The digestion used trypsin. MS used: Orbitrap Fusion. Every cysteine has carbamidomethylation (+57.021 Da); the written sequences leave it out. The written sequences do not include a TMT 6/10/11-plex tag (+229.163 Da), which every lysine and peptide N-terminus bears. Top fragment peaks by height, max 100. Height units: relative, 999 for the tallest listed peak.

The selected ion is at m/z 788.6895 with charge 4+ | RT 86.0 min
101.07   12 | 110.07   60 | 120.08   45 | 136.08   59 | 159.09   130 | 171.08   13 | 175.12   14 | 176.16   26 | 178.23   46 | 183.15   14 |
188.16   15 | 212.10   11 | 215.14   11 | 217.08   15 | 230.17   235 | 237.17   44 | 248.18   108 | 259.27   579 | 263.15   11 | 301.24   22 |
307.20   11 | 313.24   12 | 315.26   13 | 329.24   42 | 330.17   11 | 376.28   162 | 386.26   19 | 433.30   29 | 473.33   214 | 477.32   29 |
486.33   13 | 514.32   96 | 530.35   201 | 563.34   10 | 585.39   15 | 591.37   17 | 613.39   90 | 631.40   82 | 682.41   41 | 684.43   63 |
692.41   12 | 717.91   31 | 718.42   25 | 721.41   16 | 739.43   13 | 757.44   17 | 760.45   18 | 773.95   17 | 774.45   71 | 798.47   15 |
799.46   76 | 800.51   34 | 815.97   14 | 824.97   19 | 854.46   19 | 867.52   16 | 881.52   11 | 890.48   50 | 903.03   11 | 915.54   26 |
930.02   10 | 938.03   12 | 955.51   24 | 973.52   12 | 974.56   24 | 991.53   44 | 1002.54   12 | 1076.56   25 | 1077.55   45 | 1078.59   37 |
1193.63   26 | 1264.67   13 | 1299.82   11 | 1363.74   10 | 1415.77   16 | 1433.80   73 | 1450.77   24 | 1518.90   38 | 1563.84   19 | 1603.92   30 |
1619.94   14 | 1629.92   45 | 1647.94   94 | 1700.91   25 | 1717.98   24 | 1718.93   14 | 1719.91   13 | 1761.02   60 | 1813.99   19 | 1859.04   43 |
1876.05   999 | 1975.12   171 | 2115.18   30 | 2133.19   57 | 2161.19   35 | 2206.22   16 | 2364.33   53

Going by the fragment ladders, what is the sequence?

The neutral mass of the precursor (m/z 788.6895, 4+) is 3150.729 Da.

y ladder, starting at 19.018 for water plus a proton, read from the C-terminus:
y1 376.28: +357.26 = K(+229.16)
y2 473.33: +97.05 = P
y3 530.35: +57.02 = G
y4 631.40: +101.05 = T
y5 718.42: +87.02 = S
y7 890.48: +172.06 = a gap, perhaps D + G
y8 991.53: +101.05 = T
y? 1718.93: +727.40 = an unassigned stretch
Interval from the last y ion to the full peptide (MH+): 1432.81 = an unassigned stretch

Reading the b ions from the N-terminus, with a proton (1.007) as the start:
b1 329.24: +328.23 = V with the terminal +229.16
b2 386.26: +57.02 = G
b3 514.32: +128.06 = Q
b4 613.39: +99.07 = V
b5 684.43: +71.04 = A
b6 798.47: +114.04 = N
b8 1076.56: +278.09 = a gap, perhaps D + Y, or F + M, or M + M(+15.99)
b? 1647.94: +571.38 = an unassigned stretch
b? 1761.02: +113.08 = L/I
b? 1876.05: +115.03 = D
b? 1975.12: +99.07 = V

Between the cleavages of b 1076.56 and y 1718.93, by the precursor mass: 357.25 = K(+229.16)
Between the cleavages of b 1647.94 and y 1718.93, by the precursor mass: 214.13 = a gap, perhaps L/I + T
Between the cleavages of b 1975.12 and y 991.53, by the precursor mass: 186.09 = W

What the steps support is VGQVAN<gap 278.09>K<gap 214.13>LDVWT<gap 172.06>STGPK; they leave the rest open. Any L could be I.

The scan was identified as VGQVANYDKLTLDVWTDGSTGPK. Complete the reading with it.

- YD: calculated 278.090, observed 278.09
- LT: calculated 214.132, observed 214.13
- DG: calculated 172.048, observed 172.06
Total: 3150.717 Da calculated, 3150.729 Da from the precursor.

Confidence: 99%
Peak annotations:
  101.07 imm(Q)
  136.08 imm(Y)
  159.09 imm(W)
  215.14 int(LT)
  217.08 int(TD)
  230.17 tag ion
  237.17 y2²⁺
  301.24 a1
  307.20 y4-H2O²⁺
  329.24 b1
  330.17 int(TLD)
  376.28 y1
  386.26 b2
  473.33 y2
  486.33 a3
  514.32 b3
  530.35 y3
  585.39 a4
  613.39 b4
  631.40 y4
  684.43 b5
  718.42 y5
  757.44 y6-H2O
  773.95 b10²⁺
  798.47 b6
  815.97 b11-NH3²⁺
  890.48 y7
  930.02 b13-NH3²⁺
  973.52 y8-H2O
  991.53 y8
  1076.56 b8
  1647.94 b11
  1700.91 y14-H2O
  1718.93 y14
  1761.02 b12
  1859.04 b13-NH3
  1876.05 b13
  1975.12 b14